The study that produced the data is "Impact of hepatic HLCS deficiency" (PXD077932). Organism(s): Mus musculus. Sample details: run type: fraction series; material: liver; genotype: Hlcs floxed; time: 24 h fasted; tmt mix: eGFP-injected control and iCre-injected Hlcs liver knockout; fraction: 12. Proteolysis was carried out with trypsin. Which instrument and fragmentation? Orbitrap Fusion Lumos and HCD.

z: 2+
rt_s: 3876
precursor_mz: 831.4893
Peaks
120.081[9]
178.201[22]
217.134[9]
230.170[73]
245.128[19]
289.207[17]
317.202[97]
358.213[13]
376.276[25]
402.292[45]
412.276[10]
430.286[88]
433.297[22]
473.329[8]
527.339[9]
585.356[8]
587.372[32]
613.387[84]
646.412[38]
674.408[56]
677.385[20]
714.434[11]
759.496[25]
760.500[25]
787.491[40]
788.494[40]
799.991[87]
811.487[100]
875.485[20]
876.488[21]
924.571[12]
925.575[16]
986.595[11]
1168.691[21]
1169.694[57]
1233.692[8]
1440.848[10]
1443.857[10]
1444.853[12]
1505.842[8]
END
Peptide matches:
1) [TMT6plex]-SLPFLPTPM[Oxidation]GK[TMT6plex] (98%)
PTMs: a TMT 6/10/11-plex tag on the N-terminus, oxidation on M9 and a TMT 6/10/11-plex tag on K11
Formula: C72[13C]8H130N14[15N]2O19S
Precursor mass error: +0.8 ppm
Cleavages seen: 8 of 10
Source protein: 2-hydroxyacyl-CoA lyase 1 (Hacl1, Q9QXE0)
Protein's organism: Mus musculus
Cleavage: one end was not made by the enzyme
Order taken from the database: P6-T7, P8-M9
Peaks accounted for:
imm F 120.081
cleaved tag 230.170
a1 289.207
b1 317.202
int(LPF) 358.213
y1 376.276
a2 402.292
b2-H2O 412.276
b2 430.286
y2 433.297
b3 527.339
y4-CH4SO 613.387
a4 646.412
b4 674.408
y4 677.385
y5-CH4SO 714.434
a5 759.496
b5 787.491
b5 13C 788.494
y6-CH4SO 811.487
y6 875.485
y6 13C 876.488
y7-CH4SO 924.571
y9-CH4SO 1168.691